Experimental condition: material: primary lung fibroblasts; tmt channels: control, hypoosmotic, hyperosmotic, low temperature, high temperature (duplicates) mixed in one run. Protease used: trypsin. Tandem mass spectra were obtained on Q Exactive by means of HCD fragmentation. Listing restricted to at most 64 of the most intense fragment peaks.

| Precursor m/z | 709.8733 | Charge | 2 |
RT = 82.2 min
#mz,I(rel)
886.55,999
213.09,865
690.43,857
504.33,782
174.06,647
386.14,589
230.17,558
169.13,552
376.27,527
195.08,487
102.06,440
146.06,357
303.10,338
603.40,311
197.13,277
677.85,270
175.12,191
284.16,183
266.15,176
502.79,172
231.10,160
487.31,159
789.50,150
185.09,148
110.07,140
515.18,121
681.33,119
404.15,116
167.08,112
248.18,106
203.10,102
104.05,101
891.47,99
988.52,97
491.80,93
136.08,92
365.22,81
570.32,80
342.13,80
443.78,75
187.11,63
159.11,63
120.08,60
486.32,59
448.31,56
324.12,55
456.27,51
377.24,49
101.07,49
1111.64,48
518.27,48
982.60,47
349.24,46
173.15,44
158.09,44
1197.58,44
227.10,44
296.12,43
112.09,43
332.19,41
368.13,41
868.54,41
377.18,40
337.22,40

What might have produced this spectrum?
[Acetyl]-METEPVSVQK[TMT6plex] [99%]

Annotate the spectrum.
886.55 y6+
213.09 int ET-H2O
690.43 y4+
504.33 y2+
174.06 b1+
386.14 b3-H2O+
230.17 intact tag
169.13 int PV-CO
376.27 y1+
102.06 imm. E
146.06 a1+
303.10 b2+
603.40 y3+
197.13 int PV
284.16 int PVS
266.15 int PVS-H2O
231.10 int ET
487.31 y2-NH3+
789.50 y5+
515.18 b4-H2O+
404.15 b3+
203.10 int ET-CO
104.05 imm. M
443.78 y6++
187.11 int VS
159.11 int VS-CO
486.32 y2-H2O+
101.07 imm. Q
227.10 int EP
868.54 y6-H2O+

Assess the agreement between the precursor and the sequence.
Calculation gives m/z 709.8736, hence an error of -0.4 ppm.